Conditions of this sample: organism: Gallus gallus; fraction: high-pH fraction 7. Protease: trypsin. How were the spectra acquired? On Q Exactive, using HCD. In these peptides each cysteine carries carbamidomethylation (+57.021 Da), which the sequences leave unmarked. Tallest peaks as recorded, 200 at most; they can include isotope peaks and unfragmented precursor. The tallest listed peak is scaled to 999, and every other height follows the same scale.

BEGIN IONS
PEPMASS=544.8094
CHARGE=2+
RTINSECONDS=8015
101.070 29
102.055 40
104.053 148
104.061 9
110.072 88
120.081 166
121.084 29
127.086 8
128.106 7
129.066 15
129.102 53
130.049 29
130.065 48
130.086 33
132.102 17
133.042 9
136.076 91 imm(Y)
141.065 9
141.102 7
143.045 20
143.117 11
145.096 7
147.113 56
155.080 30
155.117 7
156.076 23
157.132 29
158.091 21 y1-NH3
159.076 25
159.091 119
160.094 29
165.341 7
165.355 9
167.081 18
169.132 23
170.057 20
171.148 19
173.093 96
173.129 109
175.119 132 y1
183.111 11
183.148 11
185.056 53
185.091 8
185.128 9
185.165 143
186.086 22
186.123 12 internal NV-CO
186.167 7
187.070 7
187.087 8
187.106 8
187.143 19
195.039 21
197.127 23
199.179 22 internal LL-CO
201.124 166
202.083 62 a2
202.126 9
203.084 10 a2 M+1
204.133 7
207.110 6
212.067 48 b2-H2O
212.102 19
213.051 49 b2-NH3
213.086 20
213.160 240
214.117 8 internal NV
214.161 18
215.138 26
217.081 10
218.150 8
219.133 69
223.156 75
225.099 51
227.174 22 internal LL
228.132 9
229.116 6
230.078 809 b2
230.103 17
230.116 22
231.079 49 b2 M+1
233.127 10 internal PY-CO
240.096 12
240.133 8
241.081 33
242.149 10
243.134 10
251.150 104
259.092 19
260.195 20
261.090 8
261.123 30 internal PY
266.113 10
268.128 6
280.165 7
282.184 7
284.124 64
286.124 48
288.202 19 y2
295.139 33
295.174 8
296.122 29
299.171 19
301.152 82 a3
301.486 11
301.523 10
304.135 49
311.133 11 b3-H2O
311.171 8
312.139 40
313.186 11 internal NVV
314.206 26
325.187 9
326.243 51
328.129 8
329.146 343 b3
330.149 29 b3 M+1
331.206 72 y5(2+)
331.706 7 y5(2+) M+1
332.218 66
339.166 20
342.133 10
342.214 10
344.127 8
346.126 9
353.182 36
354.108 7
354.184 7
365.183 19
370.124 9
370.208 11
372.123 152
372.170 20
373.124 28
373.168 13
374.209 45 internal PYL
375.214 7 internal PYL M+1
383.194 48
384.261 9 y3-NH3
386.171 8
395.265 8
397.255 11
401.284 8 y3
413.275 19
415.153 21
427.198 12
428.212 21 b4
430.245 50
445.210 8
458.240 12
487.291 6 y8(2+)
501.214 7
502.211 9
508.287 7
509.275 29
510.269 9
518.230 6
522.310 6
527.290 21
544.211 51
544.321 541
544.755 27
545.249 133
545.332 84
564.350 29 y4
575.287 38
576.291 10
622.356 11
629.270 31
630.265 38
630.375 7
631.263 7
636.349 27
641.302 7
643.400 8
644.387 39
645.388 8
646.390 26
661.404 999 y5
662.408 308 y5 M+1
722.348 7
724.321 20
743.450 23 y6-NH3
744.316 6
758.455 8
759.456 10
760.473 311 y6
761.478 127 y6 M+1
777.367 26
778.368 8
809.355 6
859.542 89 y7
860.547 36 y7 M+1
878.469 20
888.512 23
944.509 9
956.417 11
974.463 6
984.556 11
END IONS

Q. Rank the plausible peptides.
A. DNVVPYLLR - 99%

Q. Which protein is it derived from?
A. Phosphatidylinositol 4-kinase alpha (PI4KA, A0A8V0ZYM1, Gallus gallus), residues 115 to 123.

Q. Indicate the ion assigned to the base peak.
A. The m/z 661.404 peak is y5, meaning the last 5 residues (PYLLR), charge 1+.